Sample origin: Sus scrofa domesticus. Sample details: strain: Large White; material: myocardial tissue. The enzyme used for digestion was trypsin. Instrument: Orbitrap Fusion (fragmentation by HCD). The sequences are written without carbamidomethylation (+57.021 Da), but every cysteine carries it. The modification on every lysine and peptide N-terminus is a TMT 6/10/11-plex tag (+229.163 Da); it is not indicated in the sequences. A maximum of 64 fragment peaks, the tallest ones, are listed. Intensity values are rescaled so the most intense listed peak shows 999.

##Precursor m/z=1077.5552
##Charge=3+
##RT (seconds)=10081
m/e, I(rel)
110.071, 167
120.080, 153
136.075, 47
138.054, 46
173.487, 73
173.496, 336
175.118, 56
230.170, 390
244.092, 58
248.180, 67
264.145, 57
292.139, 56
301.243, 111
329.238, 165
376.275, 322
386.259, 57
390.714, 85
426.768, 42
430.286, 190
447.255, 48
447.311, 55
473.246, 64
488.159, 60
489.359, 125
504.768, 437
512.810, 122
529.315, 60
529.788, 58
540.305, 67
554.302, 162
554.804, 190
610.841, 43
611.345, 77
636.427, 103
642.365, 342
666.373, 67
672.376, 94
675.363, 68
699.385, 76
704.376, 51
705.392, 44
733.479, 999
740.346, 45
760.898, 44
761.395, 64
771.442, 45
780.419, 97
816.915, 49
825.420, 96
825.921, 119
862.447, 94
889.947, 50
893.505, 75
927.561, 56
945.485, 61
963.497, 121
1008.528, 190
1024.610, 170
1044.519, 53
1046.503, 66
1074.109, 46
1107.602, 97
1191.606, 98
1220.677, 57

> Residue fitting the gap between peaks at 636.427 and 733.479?
Here the gap is 97.052, a match for proline (P) with its residue mass of 97.053.

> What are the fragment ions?
110.07 (immonium H); 120.08 (immonium F); 136.08 (immonium Y); 230.17 (tag ion); 244.09 (DQ internal); 292.14 (PGH internal); 301.24 (a1); 329.24 (b1); 376.28 (y1); 430.29 (b2); 489.36 (y2); 512.81 (y7++); 636.43 (y3); 642.37 (b4); 699.39 (b5); 705.39 (y11++); 733.48 (y4); 862.45 (b6); 927.56 (y6); 945.49 (b7-H2O); 963.50 (b7); 1024.61 (y7); 1191.61 (b9)

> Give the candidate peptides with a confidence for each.
VTPN[Deamidated]GYTLDQCIQTGVDNPGHPFIK
Estimated probability: 0.98